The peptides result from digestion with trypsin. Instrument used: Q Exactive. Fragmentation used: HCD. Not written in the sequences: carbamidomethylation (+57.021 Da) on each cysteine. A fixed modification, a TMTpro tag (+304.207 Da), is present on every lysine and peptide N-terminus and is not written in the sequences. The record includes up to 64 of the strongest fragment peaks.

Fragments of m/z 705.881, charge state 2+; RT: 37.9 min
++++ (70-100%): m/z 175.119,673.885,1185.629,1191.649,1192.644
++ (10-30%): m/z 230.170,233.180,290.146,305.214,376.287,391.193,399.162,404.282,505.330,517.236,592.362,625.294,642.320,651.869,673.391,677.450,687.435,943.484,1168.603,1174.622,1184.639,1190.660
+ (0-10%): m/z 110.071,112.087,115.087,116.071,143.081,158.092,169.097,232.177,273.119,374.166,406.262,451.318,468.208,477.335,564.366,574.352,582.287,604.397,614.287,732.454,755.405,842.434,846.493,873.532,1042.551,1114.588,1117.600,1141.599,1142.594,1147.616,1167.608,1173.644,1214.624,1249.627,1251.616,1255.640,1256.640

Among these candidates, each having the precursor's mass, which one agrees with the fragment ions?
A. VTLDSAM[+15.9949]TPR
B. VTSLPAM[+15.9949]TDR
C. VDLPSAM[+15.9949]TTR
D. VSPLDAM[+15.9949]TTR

B, peptide VTSLPAM[+15.9949]TDR.

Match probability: 0.99
Peak identities:
112.087  imm. R-NH3
158.092  y1-NH3+
175.119  y1+
273.119  y2-NH3+
290.146  y2+
305.214  tag ion
374.166  y3-NH3+
376.287  a1+
391.193  y3+
404.282  b1+
477.335  a2+
505.330  b2+
564.366  a3+
574.352  b3-H2O+
592.362  b3+
642.320  y6-CH4SO+
673.885  prec-CH4SO++
687.435  b4-H2O+
755.405  y7-CH4SO+
842.434  y8-CH4SO+
873.532  b6+
943.484  y9-CH4SO+